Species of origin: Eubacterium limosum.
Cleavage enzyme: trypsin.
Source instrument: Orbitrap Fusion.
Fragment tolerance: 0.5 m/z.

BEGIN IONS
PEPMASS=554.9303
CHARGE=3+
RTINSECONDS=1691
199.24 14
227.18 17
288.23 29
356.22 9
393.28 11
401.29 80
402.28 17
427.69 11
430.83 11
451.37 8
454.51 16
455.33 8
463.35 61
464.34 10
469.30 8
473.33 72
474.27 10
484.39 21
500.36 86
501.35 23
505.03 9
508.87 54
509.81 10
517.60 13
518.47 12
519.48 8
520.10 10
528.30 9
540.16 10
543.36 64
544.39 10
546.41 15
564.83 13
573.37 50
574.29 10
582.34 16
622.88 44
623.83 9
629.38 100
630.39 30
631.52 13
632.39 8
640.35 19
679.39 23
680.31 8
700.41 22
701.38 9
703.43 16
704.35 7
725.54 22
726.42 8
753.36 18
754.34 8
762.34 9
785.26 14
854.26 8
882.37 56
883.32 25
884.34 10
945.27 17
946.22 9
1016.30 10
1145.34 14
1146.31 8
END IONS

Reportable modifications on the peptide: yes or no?
Reportable modification: yes; carbamidomethylation on C7.

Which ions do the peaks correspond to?
288.23: y2 +LR
401.29: y3 +L
500.36: y4 +V
629.38: y5 +E
700.41: y6 +A
430.83: y7^2+ +C(+57.02)
703.43: y11^2+
517.60: b8^2+
582.34: b9^2+ +E
540.16: b4-18
785.26: b6-18
473.33: b7-18^2+
508.87: b8-18^2+
573.37: b9-18^2+
622.88: b10-18^2+
679.39: b11-18^2+
393.28: b6-18^2+ or a3
501.35: y4 isotope
630.39: y5 isotope
701.38: y6 isotope

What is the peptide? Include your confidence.
EQYHMNC(+57.02)AEVLLR
Confidence: 0.99

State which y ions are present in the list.
y2, y3, y4, y5, y6, y7 and y11.

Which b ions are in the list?
b8 and b9.